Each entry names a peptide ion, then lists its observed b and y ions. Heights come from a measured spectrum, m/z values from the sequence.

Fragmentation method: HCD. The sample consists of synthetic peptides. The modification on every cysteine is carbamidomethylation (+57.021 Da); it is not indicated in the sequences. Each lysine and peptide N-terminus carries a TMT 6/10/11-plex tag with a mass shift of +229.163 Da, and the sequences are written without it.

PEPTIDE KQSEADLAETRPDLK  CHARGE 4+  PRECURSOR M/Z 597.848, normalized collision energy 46
294.218	5	b1 2+
351.223	3	y4 2+
358.247	5	b2 2+
376.276	18	y1
401.763	6	b3 2+
466.284	14	b4 2+
479.798	15	y6 2+
489.360	34	y2
501.803	6	b5 2+
544.319	4	y7 2+
559.316	100	b6 2+
579.838	2	y8 2+
601.321	2	y14 3+
604.387	10	y3
615.858	16	b7 2+
634.011	3	b13 3+
636.380	9	y9 2+
651.377	11	b8 2+
693.893	1	y10 2+
701.440	27	y4
715.898	5	b9 2+
729.412	3	y11 2+
837.449	2	y13 2+
901.478	1	y14 2+
958.588	2	y6
1117.625	6	b6
1271.752	1	y9

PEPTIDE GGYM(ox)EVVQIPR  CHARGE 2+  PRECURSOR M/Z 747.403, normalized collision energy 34
175.119	51	y1
272.172	100	y2
287.192	57	b1
344.213	24	b2
385.256	25	y3
507.276	35	b3
513.314	23	y4
612.383	23	y5
654.312	9	b4
711.451	52	y6
783.354	37	b5
840.494	17	y7
882.423	31	b6
981.491	19	b7
1109.550	25	b8
1207.614	13	y10
1222.634	19	b9

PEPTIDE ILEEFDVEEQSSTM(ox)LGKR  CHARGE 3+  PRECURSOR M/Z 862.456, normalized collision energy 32
175.119	28	y1
295.203	7	y3 2+
343.254	100	b1
351.745	10	y4 2+
456.338	49	b2
475.786	7	y6 2+
562.818	7	y8 2+
585.381	51	b3
589.398	15	y3
626.848	25	y9 2+
691.369	19	y10 2+
714.424	51	b4
805.424	62	y12 2+
861.492	19	b5
936.472	12	y14 2+
976.519	97	b6
1000.993	14	y15 2+
1065.515	9	y16 2+
1075.587	30	b7
1122.057	28	y17 2+
1124.630	7	y8
1204.630	35	b8
1206.124	12	b17 2+
1333.672	18	b9

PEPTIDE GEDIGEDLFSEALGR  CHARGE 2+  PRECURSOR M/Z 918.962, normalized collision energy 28
175.119	10	y1
232.140	6	y2
287.192	5	b1
345.224	4	y3
416.262	22	y4
531.261	100	b3
632.336	8	y6
644.345	20	b4
701.367	5	b5
779.405	6	y7
830.409	12	b6
892.489	72	y8
945.436	70	b7
1007.516	15	y9
1058.520	15	b8
1193.580	23	y11
1205.589	10	b9
1292.621	4	b10
1306.664	57	y12
1421.663	22	b11
1492.700	5	b12
1662.806	4	b14

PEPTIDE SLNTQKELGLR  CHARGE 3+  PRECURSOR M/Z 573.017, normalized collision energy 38
175.119	100	y1
317.202	27	b1
345.224	13	y3
430.286	20	b2
458.309	40	y4
544.329	27	b3
565.850	33	b6 2+
587.351	20	y5
630.372	67	b7 2+
644.383	13	y9 2+
645.377	7	b4
686.914	20	b8 2+
700.925	13	y10 2+
715.424	47	b9 2+
771.966	27	b10 2+
773.435	20	b5

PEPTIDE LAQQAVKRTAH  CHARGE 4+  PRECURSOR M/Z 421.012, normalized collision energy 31
156.077	47	y1
227.114	2	y2
314.201	2	y6 3+
337.880	4	y7 3+
343.254	36	b1
380.566	1	y8 3+
414.291	57	b2
421.264	100	y5 2+
446.932	1	y10 3+
451.963	1	b8 3+
470.798	35	y6 2+
485.645	8	b9 3+
506.317	77	y7 2+
509.324	24	b10 3+
542.350	30	b3
570.346	43	y8 2+
634.375	2	y9 2+
669.894	5	y10 2+
670.409	7	b4
741.446	1	b5

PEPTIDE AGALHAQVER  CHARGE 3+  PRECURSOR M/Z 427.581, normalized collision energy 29
175.119	13	y1
304.162	3	y2
340.208	43	b5 2+
358.229	3	b2
370.196	31	y6 2+
375.727	12	b6 2+
403.230	12	y3
426.738	2	y7 2+
429.266	46	b3
439.756	13	b7 2+
489.290	5	b8 2+
490.767	2	y9 2+
531.289	34	y4
542.350	100	b4
553.811	4	b9 2+
602.326	87	y5
679.409	3	b5
739.385	11	y6
750.446	1	b6

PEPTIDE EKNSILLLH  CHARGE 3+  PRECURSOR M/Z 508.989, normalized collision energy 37
156.077	93	y1
269.161	12	y2
358.739	1	b2 2+
382.245	1	y3
415.760	3	b3 2+
459.276	25	b4 2+
515.818	63	b5 2+
572.361	100	b6 2+
628.903	38	b7 2+
685.445	4	b8 2+
1030.630	1	b5
1143.714	1	b6

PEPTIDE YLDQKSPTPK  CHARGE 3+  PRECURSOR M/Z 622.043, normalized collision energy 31
473.328	20	y2
553.834	10	b5 2+
597.350	20	b6 2+
621.345	100	b3
671.429	10	y4

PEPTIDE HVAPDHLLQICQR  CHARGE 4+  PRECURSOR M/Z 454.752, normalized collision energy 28
175.119	22	y1
184.118	12	b1 2+
233.652	25	b2 2+
269.171	24	b3 2+
296.163	17	b6 3+
303.178	12	y2
333.857	12	b7 3+
367.229	100	b1
371.552	7	b8 3+
375.211	6	b5 2+
414.238	12	b9 3+
443.740	92	b6 2+
463.208	46	y3
466.298	28	b2
500.282	33	b7 2+
534.293	17	y8 2+
537.335	17	b3
556.824	24	b8 2+
576.292	39	y4
620.854	22	b9 2+
640.332	41	y10 2+
675.851	12	y11 2+
677.396	4	b10 2+
704.351	54	y5
749.414	17	b5
817.435	25	y6
930.519	7	y7